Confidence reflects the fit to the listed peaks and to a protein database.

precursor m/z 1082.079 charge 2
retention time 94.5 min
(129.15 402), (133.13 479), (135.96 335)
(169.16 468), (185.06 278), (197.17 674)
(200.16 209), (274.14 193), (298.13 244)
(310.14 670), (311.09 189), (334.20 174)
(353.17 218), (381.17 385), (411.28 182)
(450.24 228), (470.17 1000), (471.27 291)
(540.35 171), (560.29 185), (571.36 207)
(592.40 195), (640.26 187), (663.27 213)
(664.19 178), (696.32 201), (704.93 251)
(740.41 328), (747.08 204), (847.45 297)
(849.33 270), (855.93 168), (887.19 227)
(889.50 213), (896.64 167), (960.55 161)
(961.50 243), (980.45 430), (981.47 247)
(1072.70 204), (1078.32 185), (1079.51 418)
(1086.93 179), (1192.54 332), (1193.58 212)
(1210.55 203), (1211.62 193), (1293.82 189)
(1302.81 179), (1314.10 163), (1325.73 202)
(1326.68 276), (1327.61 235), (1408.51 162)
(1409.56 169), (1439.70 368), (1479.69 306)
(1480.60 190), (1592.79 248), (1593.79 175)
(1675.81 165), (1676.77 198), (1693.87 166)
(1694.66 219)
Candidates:
* ALHQAAAGEMVLSEALTPVLAA 0.99
Elemental formula: C95H159N25O30S
Monoisotopic mass: 2162.1405 Da
Explained intensity: 45%
Bonds covered: 14 of 21
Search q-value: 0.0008
Peaks accounted for:
185.06 b2
274.14 y3
450.24 b4
470.17 y5
471.27 y5 13C
540.35 b11++
571.36 y6
592.40 b6
640.26 b13++
663.27 b7
704.93 b14++
740.41 b15++
847.45 b17++
849.33 b9
980.45 b10
981.47 b10 13C
1079.51 b11
1192.54 b12
1193.58 b12 13C
1408.51 b14
1409.56 b14 13C
1479.69 b15
1480.60 b15 13C
1592.79 b16
1593.79 b16 13C
1675.81 b17-H2O
1676.77 b17-NH3
1693.87 b17

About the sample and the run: Digestion enzyme: trypsin. Instrument: Orbitrap Fusion, HCD. Fragments were measured at unit resolution, so match them within 0.5 m/z.